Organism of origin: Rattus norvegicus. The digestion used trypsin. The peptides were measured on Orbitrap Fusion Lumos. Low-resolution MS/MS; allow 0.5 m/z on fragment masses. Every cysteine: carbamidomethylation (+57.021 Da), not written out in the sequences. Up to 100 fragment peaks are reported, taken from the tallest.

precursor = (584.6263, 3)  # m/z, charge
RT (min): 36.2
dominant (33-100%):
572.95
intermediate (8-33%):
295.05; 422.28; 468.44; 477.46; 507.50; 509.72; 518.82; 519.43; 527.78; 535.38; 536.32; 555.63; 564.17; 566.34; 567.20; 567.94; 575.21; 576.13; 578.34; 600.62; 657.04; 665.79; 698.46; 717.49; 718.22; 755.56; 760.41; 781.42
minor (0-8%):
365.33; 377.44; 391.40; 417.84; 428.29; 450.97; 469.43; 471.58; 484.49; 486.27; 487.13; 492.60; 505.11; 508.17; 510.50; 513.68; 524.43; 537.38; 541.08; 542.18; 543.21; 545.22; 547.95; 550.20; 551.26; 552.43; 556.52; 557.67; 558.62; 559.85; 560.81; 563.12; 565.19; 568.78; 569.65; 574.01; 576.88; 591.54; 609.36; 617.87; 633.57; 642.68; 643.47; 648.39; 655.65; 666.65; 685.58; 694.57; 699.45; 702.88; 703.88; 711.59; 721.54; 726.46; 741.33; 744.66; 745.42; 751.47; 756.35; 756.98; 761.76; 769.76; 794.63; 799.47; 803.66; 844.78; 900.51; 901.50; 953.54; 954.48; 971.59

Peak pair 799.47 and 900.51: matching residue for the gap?
Here the gap is 101.04, a match for threonine (T) with its residue mass of 101.05.

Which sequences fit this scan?
LTHNDTVATTYLGMSK 99%

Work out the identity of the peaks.
365.33 -> y3 | 422.28 -> y4 | 468.44 -> b9-H2O²⁺ | 477.46 -> b9²⁺ or y9-H2O²⁺ | 518.82 -> b10-H2O²⁺ | 527.78 -> b10²⁺ | 535.38 -> y5 | 657.04 -> b12-H2O²⁺ | 665.79 -> b12²⁺ | 698.46 -> y6 | 699.45 -> y6+i | 781.42 -> b7 | 799.47 -> y7 | 900.51 -> y8 | 901.50 -> y8+i | 971.59 -> y9

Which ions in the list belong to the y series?
y3, y4, y5, y6, y7, y8 and y9.

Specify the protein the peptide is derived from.
Dysferlin (Dysf, A0A0G2K7B6), residues 503 to 518.

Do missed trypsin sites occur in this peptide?
Zero missed sites.

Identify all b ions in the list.
b7, b10 and b12.